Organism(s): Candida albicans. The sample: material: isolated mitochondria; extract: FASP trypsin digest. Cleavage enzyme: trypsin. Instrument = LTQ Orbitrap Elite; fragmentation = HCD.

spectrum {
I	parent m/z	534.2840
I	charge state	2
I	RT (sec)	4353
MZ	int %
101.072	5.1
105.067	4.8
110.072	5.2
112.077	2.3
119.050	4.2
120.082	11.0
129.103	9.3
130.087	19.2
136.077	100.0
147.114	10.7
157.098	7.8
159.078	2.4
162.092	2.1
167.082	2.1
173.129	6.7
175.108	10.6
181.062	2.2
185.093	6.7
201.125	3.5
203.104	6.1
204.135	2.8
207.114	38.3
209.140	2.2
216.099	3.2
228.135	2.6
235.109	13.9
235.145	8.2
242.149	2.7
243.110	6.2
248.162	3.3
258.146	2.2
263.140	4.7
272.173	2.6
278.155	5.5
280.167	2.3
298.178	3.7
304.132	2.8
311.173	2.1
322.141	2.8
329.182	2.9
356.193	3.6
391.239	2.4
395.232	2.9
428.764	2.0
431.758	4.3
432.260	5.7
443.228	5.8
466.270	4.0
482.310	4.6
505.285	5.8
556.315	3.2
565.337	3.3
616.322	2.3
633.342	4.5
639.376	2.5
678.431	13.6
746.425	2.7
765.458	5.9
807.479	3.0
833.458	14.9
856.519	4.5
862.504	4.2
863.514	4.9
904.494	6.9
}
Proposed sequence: YASLQNIMK 0.99
Molecular formula: C47H78N12O14S | Precursor mass error: +5.0 ppm | Matched intensity: 63% | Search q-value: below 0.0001 | Source protein: Probable electron transfer flavoprotein subunit beta (CAALFM_CR09510CA, A0A1D8PTZ6) | Protein's organism: Candida albicans | Residues the ladder does not order: none
Peak annotations: 136.077: imm. Y | 207.114: a2 | 130.087: y1-NH3 | 833.458: y7 | 235.109: b2 | 147.114: y1 | 129.103: y1-H2O | 904.494: y8 | 173.129: internal SL-CO | 243.110: internal QN | 443.228: internal SLQN | 505.285: y4 | 278.155: y2 | 101.072: imm. Q | 633.342: y5 | 356.193: internal LQN | 201.125: internal SL | 329.182: internal SLQ | 304.132: b3-H2O | 322.141: b3 | 242.149: internal LQ | 746.425: y6 | 228.135: internal NI | 391.239: y3 | 159.078: internal AS | 616.322: y5-NH3 | 311.173: internal SLQ-H2O
Likely interfering peptide: TTPSIVAFTK, 2+, precursor 532.81. Ions: 203.104: b2 | 248.162: y2 | 395.232: y3 | 466.270: y4 | 565.337: y5 | 765.458: y7 | 862.504: y8